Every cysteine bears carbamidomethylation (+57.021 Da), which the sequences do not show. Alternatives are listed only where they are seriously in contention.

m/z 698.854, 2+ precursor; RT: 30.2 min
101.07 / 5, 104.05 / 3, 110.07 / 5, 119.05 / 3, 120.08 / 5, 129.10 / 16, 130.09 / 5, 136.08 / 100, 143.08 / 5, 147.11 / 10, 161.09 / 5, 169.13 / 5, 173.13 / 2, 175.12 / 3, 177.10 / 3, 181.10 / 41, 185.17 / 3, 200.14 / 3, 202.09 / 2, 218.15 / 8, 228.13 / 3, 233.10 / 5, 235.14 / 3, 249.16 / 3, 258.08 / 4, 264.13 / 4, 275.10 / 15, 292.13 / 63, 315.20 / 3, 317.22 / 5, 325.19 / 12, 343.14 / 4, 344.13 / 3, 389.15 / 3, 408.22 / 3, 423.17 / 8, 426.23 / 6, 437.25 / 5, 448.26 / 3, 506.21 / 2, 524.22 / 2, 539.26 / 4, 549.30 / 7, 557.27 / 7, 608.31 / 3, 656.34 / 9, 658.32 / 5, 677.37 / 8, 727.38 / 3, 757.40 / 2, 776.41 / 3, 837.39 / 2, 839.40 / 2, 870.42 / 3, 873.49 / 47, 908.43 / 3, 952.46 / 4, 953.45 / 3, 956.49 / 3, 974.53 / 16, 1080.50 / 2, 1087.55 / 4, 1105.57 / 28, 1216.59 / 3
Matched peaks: [(101.07, "imm Q"), (104.05, "imm M"), (129.10, "y1-H2O"), (130.09, "y1-NH3"), (136.08, "imm Y"), (147.11, "y1"), (200.14, "y2-H2O"), (218.15, "y2"), (228.13, "VQ internal"), (233.10, "MT internal"), (264.13, "a2"), (275.10, "b2-NH3"), (292.13, "b2"), (317.22, "y3"), (325.19, "PVQ internal"), (423.17, "b3"), (426.23, "TPVQ internal"), (437.25, "y8²⁺"), (448.26, "y4"), (506.21, "b4-H2O"), (524.22, "b4"), (549.30, "y5"), (608.31, "y11-H2O²⁺"), (656.34, "PVQTMV internal"), (677.37, "y6"), (873.49, "y8"), (974.53, "y9"), (1105.57, "y10")]
Best hit: YQMTPVQTMVAK (confident)
Explained intensity: 71%
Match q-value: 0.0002
Neutral mass: 1395.693 Da

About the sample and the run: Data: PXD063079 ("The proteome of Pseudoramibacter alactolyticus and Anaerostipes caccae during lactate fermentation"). Species in the dataset: Anaerostipes caccae and Pseudoramibacter alactolyticus. Cleaved with trypsin. For these measurements the instrument was Q Exactive and fragmentation was done by HCD.